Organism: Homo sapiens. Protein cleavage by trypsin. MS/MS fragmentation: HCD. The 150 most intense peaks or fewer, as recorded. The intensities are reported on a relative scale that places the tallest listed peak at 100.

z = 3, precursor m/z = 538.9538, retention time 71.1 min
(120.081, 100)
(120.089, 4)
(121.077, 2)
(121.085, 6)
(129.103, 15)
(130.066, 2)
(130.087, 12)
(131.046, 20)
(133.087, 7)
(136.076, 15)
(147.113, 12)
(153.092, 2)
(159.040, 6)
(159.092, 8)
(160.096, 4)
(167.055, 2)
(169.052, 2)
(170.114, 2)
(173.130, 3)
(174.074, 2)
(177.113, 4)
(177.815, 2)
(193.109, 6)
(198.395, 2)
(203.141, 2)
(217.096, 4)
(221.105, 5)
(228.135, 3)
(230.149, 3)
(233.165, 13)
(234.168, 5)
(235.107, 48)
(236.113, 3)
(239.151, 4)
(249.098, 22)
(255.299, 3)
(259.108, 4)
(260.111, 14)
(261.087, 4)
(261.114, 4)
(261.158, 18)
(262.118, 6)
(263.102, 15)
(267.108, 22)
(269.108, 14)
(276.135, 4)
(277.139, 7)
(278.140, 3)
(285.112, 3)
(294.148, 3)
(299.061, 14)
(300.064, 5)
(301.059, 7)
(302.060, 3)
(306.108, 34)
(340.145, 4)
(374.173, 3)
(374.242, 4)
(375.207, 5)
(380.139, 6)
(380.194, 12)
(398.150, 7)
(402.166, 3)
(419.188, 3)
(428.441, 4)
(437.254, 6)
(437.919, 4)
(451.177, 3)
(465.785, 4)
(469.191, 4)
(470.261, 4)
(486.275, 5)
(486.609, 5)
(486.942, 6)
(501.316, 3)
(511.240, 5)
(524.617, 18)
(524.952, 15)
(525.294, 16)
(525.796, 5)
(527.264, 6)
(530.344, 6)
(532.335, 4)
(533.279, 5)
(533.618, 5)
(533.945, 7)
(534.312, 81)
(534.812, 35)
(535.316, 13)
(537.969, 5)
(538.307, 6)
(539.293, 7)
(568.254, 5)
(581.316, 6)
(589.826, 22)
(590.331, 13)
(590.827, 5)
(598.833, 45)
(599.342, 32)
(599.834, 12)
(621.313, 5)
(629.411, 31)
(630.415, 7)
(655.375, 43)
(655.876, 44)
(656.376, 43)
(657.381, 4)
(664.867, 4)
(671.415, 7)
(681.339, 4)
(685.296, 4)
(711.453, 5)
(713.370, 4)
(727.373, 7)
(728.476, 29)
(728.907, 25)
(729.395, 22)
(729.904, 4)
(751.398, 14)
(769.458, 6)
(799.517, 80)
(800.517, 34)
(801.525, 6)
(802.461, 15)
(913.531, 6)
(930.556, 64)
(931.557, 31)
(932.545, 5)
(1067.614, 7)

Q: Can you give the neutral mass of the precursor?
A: The m/z less the proton mass (1.00728), all multiplied by 3, is 1613.840 Da.

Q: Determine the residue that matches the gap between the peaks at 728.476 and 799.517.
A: The step is 71.041; alanine (A) has residue mass 71.037 and matches it.

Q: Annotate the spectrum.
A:
- y1 +K, 147.113
- y2 +N, 261.158
- y3 +I, 374.242
- y4 +R, 530.344
- y5 +V, 629.411
- y6 +V, 728.476
- y7 +A, 799.517
- y8 +M, 930.556
- y8(2+), 465.785
- y9 +H, 1067.614
- y9(2+), 534.312
- y10(2+) +E, 598.833
- y11(2+) +L, 655.375
- y11(3+), 437.254
- y12(2+) +F, 728.907
- y12(3+), 486.275
- b1 +(carb)-D, 159.040
- b2 +F, 306.108
- b3 +L, 419.188
- b5 +EH, 685.296
- b10(2+), 621.313
- y1-H2O, 129.103
- y1-NH3, 130.087
- y6-NH3, 711.453
- y8-NH3, 913.531
- y10-H2O(2+), 589.826
- a1, 131.046
- p-NH3(3+), 533.279
- internal IN, 228.135
- internal EH-H2O, 249.098
- internal EH, 267.108
- internal HM, 269.108
- internal HMA, 340.145
- internal EHM-H2O, 380.139
- internal LEH, 380.194
- internal EHM, 398.150
- internal EHMA, 469.191
- internal FLEH, 527.264
- immonium F, 120.081
- immonium F+i, 121.085
- y12(3+)+i, 486.609
- y12(3+)+2i, 486.942
- p-NH3(3+)+i, 533.618
- y9(2+)+i, 534.812
- y9(2+)+2i, 535.316
- y10-H2O(2+)+i, 590.331
- y10-H2O(2+)+2i, 590.827
- y5+i, 630.415
- y11(2+)+i, 655.876
- y11(2+)+2i, 656.376
- y7+i, 800.517
- y7+2i, 801.525
- y8+i, 931.557

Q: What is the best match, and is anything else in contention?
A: {"(carb)-DFLEHMAVVRINK": "99%"}